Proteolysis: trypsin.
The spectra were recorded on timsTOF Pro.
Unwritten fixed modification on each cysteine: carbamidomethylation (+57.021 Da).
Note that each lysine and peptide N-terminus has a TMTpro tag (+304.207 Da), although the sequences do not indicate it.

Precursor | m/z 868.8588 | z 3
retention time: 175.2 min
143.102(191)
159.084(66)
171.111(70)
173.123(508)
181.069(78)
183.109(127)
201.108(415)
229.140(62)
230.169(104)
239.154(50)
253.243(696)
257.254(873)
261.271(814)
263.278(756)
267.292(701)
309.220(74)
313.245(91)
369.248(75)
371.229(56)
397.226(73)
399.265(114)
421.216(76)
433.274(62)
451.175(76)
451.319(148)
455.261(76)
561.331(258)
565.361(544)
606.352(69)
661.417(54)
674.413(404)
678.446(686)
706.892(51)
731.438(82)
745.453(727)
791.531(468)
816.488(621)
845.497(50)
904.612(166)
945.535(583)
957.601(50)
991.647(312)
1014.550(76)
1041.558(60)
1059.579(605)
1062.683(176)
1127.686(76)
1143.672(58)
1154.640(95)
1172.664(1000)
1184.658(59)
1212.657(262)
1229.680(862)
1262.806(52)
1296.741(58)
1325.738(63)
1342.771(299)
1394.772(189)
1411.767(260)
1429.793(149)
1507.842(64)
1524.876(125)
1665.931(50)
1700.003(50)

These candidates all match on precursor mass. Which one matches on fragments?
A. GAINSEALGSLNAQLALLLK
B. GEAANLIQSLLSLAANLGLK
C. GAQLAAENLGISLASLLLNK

C (GAQLAAENLGISLASLLLNK).

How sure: almost certain
Labelled peaks:
451.319,y1+
565.361,y2+
678.446,y3+
791.531,y4+
904.612,y5+
991.647,y6+
1062.683,y7+
1262.806,y9+
433.274,b2+
561.331,b3+
674.413,b4+
745.453,b5+
816.488,b6+
945.535,b7+
1059.579,b8+
1172.664,b9+
1229.680,b10+
1342.771,b11+
1429.793,b12+
661.417,y3-NH3+
1041.558,b8-H2O+
1154.640,b9-H2O+
1212.657,b10-NH3+
1325.738,b11-NH3+
1411.767,b12-H2O+
1524.876,b13-H2O+
171.111,internal-LG
371.229,internal-LGIS